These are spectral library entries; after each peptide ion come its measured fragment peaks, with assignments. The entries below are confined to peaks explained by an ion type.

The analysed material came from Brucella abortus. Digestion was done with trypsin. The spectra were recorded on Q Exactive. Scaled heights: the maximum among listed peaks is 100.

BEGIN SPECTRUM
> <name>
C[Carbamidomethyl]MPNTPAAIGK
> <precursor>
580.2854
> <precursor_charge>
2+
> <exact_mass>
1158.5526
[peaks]
129.10,19.4 "y1-H2O"
133.04,9.6 "a1"
147.11,5.2 "y1"
157.13,4.0 "internal-AI-CO"
185.13,2.6 "internal-AI"
186.13,3.5 "y2-H2O"
204.14,16.9 "y2"
212.10,20.4 "internal-PN"
240.14,5.4 "internal-PAA"
264.08,58.2 "a2"
292.08,15.3 "b2"
295.14,4.0 "internal-PNT-H2O"
313.15,18.3 "internal-PNT"
317.22,8.4 "y3"
353.22,11.8 "internal-PAAI"
388.26,4.9 "y4"
425.75,5.2 "y9-H2O^2"
426.24,4.2 "y9-NH3^2"
434.75,17.0 "y9^2"
481.25,3.4 "internal-PNTPA"
552.28,13.3 "internal-PNTPAA"
556.35,42.6 "y6"
657.39,13.5 "y7"
754.42,3.2 "y8-NH3"
771.43,17.3 "y8"
850.48,8.4 "y9-H2O"
868.49,100.0 "y9"
END SPECTRUM
Match probability: 99%

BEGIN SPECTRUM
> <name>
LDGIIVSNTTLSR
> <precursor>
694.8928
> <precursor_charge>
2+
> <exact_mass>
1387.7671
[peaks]
143.12,15.1 "internal-GI-CO"
171.11,2.2 "internal-GI"
175.12,11.9 "y1"
185.17,7.7 "internal-IV-CO"
201.12,6.8 "a2"
213.16,2.5 "internal-IV"
229.12,18.4 "b2"
258.14,8.3 "a3"
262.15,3.1 "y2"
284.20,2.4 "internal-GII"
286.14,66.5 "b3"
371.23,33.4 "a4"
399.22,25.3 "b4"
476.28,2.8 "y4"
484.31,2.6 "a5"
512.31,2.5 "b5"
577.33,7.2 "y5"
691.37,11.1 "y6"
778.41,62.4 "y7"
859.46,3.6 "y8-H2O"
877.47,80.0 "y8"
990.56,100.0 "y9"
1160.66,11.2 "y11"
1275.68,3.3 "y12"
END SPECTRUM
Match probability: 99%

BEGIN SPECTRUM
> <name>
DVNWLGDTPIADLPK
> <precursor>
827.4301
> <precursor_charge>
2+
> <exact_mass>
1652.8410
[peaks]
129.10,1.9 "y1-H2O"
147.11,1.9 "y1"
159.09,11.7 "Imm-W"
183.15,1.6 "internal-PI-CO"
187.11,39.7 "a2"
211.14,2.1 "internal-PI"
214.12,1.5 "internal-VN"
215.10,29.9 "b2"
226.16,5.4 "y2-H2O"
244.17,19.6 "y2"
273.14,24.0 "internal-NW-CO"
282.18,2.5 "internal-PIA"
301.13,16.8 "internal-NW"
311.14,4.1 "b3-H2O"
329.15,76.2 "b3"
357.25,12.9 "y3"
397.21,17.8 "internal-PIAD"
414.21,7.3 "internal-NWL"
472.28,6.4 "y4"
487.23,17.1 "a4"
510.29,7.3 "internal-PIADL"
515.23,24.7 "b4"
543.32,10.7 "y5"
600.32,1.7 "a5"
611.28,5.6 "b5-NH3"
628.31,1.8 "b5"
753.45,23.3 "y7"
854.50,17.3 "y8"
969.53,10.2 "y9"
1008.54,6.8 "y10-H2O"
1026.55,100.0 "y10"
1121.63,1.8 "y11-H2O"
1139.63,49.1 "y11"
END SPECTRUM
Match probability: 99%

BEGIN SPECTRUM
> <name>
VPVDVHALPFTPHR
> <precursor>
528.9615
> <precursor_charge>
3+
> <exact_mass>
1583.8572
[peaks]
120.08,3.9 "Imm-F"
169.13,23.5 "a2"
175.12,15.7 "y1"
197.13,12.6 "b2"
205.12,2.4 "y3^2"
209.10,7.1 "internal-HA"
235.12,2.6 "internal-PH"
308.17,3.7 "internal-VHA"
312.16,11.4 "internal-PVD"
322.19,2.1 "internal-HAL"
324.18,16.1 "b6^2"
346.18,3.2 "internal-PFT"
352.16,3.2 "internal-DVH"
359.70,8.0 "b7^2"
368.70,7.4 "y6-H2O^2"
377.71,14.8 "y6^2"
383.23,2.4 "a4"
392.21,3.5 "y3-NH3"
409.23,22.7 "y3"
411.22,11.5 "b4"
421.26,2.7 "internal-VHAL"
510.28,19.6 "y4"
538.29,3.2 "b10^2"
548.29,10.8 "internal-PVDVH"
619.32,25.3 "internal-PVDVHA"
647.34,2.4 "b6"
657.35,12.7 "y5"
694.87,2.9 "y12^2"
718.39,9.7 "b7"
737.37,4.2 "y6-NH3"
743.40,3.3 "y13^2"
754.40,100.0 "y6"
831.47,6.7 "b8"
867.49,15.2 "y7"
938.53,19.3 "y8"
1075.58,4.2 "b10"
END SPECTRUM
Match probability: 99%

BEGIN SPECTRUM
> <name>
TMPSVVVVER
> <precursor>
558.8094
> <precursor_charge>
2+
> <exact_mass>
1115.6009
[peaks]
157.10,62.1 "internal-PS-CO"
167.08,12.9 "internal-PS-H2O"
175.12,19.6 "y1"
185.09,21.7 "internal-PS"
205.10,36.1 "a2"
233.10,6.8 "b2"
383.23,8.0 "internal-PSVV"
403.23,9.2 "y3"
442.76,26.5 "y8^2"
502.30,21.2 "y4"
601.37,49.8 "y5"
700.44,30.5 "y6"
787.47,51.8 "y7"
884.52,100.0 "y8"
END SPECTRUM
Match probability: 99%

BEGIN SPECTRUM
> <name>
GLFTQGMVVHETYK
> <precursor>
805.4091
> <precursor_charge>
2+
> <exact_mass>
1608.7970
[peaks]
120.08,100.0 "Imm-F"
129.10,8.4 "y1-H2O"
130.09,4.0 "y1-NH3"
143.12,26.7 "a2"
147.11,20.3 "y1"
171.11,20.3 "b2"
230.11,8.0 "internal-TQ"
267.11,50.0 "internal-HE"
310.18,5.4 "y2"
318.18,20.7 "b3"
366.18,4.5 "internal-VHE"
368.16,5.7 "internal-HET"
401.22,5.8 "b4-H2O"
411.23,22.5 "y3"
419.23,16.0 "b4"
540.27,15.1 "y4"
587.29,6.9 "b6-NH3"
587.79,7.8 "y10-NH3^2"
646.82,13.4 "y11^2"
647.32,16.0 "y11^2 isotope"
677.33,39.7 "y5"
711.35,5.6 "y12-H2O^2"
720.36,5.2 "y12^2"
776.39,32.4 "y6"
816.41,8.0 "b8-H2O"
875.46,58.5 "y7"
1006.50,18.3 "y8"
1045.51,4.8 "y9-H2O"
1063.53,71.0 "y9"
1174.56,20.6 "y10-NH3"
1191.59,15.9 "y10"
1292.64,30.5 "y11"
END SPECTRUM
Match probability: 99%